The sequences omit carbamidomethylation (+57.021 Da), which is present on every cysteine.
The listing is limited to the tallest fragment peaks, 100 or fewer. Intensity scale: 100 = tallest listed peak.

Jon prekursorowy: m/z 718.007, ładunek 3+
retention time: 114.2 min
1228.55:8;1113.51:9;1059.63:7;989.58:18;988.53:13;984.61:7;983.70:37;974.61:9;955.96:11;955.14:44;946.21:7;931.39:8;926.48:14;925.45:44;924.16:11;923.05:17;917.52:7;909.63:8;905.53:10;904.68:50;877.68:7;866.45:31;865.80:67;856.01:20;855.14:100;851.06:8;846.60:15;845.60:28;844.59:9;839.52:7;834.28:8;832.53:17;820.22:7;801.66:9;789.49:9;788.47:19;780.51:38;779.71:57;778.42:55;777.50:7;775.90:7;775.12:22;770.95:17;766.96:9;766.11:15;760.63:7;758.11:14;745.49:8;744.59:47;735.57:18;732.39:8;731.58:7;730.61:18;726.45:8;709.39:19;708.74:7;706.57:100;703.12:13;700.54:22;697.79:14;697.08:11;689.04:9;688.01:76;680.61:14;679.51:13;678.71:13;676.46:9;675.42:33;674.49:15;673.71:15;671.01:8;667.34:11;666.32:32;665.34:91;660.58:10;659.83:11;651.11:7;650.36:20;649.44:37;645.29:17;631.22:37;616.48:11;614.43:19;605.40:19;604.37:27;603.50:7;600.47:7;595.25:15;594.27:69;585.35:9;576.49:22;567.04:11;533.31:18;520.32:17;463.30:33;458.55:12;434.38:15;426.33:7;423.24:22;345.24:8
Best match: WGTVCDDSVTDKLAAVVCR (0.99)
Mods: only the fixed ones
Elemental formula: C90H146N26O31S2
Measured neutral mass: 2150.999 Da
Residues the ladder does not order: C5-D7, T10-K12
Assigned peaks: 345.24 (b(3)) | 426.33 (b(4)-H2O) | 434.38 (y(3)) | 533.31 (y(4)) | 567.04 (y(10)^2) | 603.50 (y(16)^3) | 604.37 (y(5) or b(5)) | 616.48 (y(11)^2) | 651.11 (y(12)-H2O^2) | 659.83 (y(12)^2) | 675.42 (y(6)) | 676.46 (y(6) iso1) | 766.11 (b(14)-H2O^2 or y(14)-H2O^2) | 775.12 (y(14)^2 or b(14)^2) | 788.47 (y(7)) | 789.49 (y(7) iso1) | 834.28 (b(7)) | 855.14 (y(15)^2) | 904.68 (y(16)^2) | 909.63 (b(17)^2) | 946.21 (y(17)-H2O^2) | 955.14 (y(17)^2) | 983.70 (y(18)^2) | 989.58 (b(18)^2)

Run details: The origin of the sample is Magallana gigas. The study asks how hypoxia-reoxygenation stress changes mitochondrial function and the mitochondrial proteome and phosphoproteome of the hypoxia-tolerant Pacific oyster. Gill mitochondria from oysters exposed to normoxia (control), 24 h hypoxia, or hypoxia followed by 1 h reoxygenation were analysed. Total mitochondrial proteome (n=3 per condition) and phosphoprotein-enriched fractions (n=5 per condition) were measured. The sample: material: gill mitochondria; extract: phosphoprotein-enriched mitochondrial proteins. Peptides were produced with trypsin as the protease. Fragmentation was done with CID. Fragment m/z values are accurate only to about 0.5.